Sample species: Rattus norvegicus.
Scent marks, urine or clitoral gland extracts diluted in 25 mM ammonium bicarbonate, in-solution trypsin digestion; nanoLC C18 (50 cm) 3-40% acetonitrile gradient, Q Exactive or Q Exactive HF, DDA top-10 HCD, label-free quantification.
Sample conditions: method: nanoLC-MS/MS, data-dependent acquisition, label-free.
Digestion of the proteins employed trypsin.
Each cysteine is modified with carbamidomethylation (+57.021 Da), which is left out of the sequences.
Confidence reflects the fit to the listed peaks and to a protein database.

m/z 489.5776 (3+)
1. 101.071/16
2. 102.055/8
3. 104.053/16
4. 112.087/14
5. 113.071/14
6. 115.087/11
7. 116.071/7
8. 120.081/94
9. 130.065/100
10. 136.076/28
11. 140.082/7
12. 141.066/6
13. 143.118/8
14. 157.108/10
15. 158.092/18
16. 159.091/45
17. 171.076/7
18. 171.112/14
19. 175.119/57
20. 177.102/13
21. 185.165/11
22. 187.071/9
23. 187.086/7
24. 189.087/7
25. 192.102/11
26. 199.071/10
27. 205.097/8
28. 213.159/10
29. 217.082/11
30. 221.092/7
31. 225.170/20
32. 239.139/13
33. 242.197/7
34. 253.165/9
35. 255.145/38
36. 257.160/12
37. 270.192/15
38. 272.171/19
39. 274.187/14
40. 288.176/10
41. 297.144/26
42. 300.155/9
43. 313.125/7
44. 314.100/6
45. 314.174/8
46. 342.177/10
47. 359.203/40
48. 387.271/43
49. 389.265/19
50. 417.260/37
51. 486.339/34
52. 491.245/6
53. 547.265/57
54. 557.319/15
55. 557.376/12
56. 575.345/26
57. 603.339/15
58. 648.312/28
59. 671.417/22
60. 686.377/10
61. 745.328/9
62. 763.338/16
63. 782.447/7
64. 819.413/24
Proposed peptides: {"RLFWTDTGMSPR": "confident"}
Mods: none; Mass error: -1.8 ppm; Share of listed intensity explained: 54%; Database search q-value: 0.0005
Labelled peaks: 120.08 (immonium F) | 547.27 (y5) | 175.12 (y1) | 159.09 (immonium W) | 359.20 (y3) | 255.15 (y2-NH3) | 417.26 (b3) | 648.31 (y6) | 575.35 (a4) | 819.41 (b6) | 389.27 (a3) | 272.17 (y2) | 158.09 (y1-NH3) | 763.34 (y7) | 104.05 (immonium M) | 603.34 (b4) | 270.19 (b2) | 112.09 (immonium R-NH3) | 217.08 (int. TD) | 686.38 (b5-H2O) | 199.07 (int. TD-H2O) | 342.18 (y3-NH3) | 157.11 (y1-H2O) | 745.33 (y7-H2O) | 253.17 (b2-NH3) | 189.09 (int. TD-CO) | 242.20 (a2)